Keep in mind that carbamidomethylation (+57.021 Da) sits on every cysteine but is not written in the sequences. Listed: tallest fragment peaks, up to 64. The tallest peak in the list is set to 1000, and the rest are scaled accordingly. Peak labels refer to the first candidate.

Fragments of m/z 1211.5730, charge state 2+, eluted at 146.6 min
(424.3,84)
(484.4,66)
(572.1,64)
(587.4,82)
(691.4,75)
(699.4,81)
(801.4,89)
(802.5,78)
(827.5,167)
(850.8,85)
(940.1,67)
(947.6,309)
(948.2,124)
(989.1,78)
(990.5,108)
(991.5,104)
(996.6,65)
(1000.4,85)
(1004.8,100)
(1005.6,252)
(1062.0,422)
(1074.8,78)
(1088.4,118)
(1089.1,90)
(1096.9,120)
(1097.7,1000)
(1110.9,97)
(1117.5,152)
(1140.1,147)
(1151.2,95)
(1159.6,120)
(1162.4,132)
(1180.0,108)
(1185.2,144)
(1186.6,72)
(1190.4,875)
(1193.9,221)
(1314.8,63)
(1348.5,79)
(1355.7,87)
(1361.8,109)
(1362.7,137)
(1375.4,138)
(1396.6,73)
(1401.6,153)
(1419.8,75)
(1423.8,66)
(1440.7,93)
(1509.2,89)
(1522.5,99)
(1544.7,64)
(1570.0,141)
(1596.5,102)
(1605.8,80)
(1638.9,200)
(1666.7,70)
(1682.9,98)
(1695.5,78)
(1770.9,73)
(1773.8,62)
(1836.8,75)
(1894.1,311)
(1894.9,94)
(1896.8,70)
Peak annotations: 699.4 (y5), 827.5 (y6 +Q), 990.5 (y7 +Y), 1682.9 (y13), 1894.1 (y15 +PN), 947.6 (y15++), 1361.8 (b11), 1836.8 (b15), 1088.4 (y18-H2O++), 1062.0 (y17++ or y8), 1894.9 (y15 M+1)
Ranked matches:
#1 (+43.01)-WALDPNNESQYAYQLYYIK: very likely, 85%
PTMs: carbamylation on the N-terminus
Chemical formula: C113H156N26O34
Error: +1.5 ppm
Matched intensity: 21%
Bonds covered: 7 of 18
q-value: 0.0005
Protein match: Oligopeptide-binding protein OppA (oppA, P24141)
Location: 127-145
Species: Bacillus subtilis
Neutral mass: 2421.131 Da
Order not fixed by the main ion series: W1-D4, P5-N6, N7-Y11, Y16-K19

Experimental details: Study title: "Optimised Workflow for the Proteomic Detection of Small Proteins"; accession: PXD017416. Species of origin: Bacillus subtilis subsp. subtilis str. 168. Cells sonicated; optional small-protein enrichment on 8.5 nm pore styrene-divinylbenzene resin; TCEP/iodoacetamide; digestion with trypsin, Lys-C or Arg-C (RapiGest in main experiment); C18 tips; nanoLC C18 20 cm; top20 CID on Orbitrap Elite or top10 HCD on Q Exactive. Experimental condition: strain: 168 trp+; material: cells; extract: Lys-C digest; method: LTQ Orbitrap Elite, CID. The peptides come from proteins digested with trypsin. The method of fragmentation was CID. Fragments were measured at unit resolution, so match them within 0.5 m/z.